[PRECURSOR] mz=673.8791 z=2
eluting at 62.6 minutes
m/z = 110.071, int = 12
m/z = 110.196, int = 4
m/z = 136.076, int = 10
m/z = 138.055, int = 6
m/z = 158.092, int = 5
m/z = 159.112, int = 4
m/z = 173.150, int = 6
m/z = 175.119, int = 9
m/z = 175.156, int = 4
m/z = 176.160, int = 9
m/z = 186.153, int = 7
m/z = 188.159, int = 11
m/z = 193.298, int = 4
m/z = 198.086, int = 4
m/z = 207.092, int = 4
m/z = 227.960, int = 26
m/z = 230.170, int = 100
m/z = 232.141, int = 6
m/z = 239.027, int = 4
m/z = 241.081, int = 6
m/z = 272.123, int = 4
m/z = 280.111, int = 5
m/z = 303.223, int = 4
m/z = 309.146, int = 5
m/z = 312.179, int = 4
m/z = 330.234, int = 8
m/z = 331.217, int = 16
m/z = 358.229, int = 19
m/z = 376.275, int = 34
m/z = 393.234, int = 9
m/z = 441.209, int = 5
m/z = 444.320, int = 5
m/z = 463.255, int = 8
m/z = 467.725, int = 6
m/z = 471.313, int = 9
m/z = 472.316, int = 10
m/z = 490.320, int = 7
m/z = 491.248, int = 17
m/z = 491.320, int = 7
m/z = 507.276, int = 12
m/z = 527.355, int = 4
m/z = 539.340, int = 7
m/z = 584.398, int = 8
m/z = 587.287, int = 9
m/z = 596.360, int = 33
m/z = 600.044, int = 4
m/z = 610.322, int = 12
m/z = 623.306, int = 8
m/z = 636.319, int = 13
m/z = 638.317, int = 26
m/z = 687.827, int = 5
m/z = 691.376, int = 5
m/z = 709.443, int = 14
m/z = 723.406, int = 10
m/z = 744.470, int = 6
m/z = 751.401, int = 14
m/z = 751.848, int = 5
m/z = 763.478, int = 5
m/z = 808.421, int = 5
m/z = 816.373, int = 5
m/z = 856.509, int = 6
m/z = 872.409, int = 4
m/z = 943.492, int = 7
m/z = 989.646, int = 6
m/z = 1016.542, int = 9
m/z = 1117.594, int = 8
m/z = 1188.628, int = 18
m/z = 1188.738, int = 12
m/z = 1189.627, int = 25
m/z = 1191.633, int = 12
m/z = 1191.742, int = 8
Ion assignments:
376.275	y1+
539.340	y2+
596.360	y3+
709.443	y4+
856.509	y5+
1016.542	y6+
331.217	b1+
491.248	b2+
638.317	b3+
751.401	b4+
808.421	b5+
303.223	a1+
463.255	a2+
610.322	a3+
723.406	a4+
136.076	immonium Y
230.170	cleaved tag
Best candidate: [TMT6plex]-TC[Carbamidomethyl]FIGYK[TMT6plex] (near certain, 99%)
PTMs: a TMT 6/10/11-plex tag on the N-terminus, carbamidomethylation on C2 and a TMT 6/10/11-plex tag on K7 | Elemental formula: C57[13C]8H101N11[15N]2O15S | Error: -2.5 ppm | Matched intensity: 43% | Backbone bonds with an ion: 6 of 6 | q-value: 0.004 | Termini: one end was not made by the enzyme | Residues the ladder does not order: none

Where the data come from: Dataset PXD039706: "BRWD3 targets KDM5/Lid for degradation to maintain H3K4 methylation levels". The specimen is from Drosophila melanogaster. Conditions of this sample: material: embryos; time: 18-24 h after egg laying; extract: anti-HA immunoprecipitation; mixed conditions: BRWD3-HA IP and Oregon-R control IP, 3 replicates each. Protease used: trypsin. Recorded with HCD fragmentation (instrument: Orbitrap Fusion).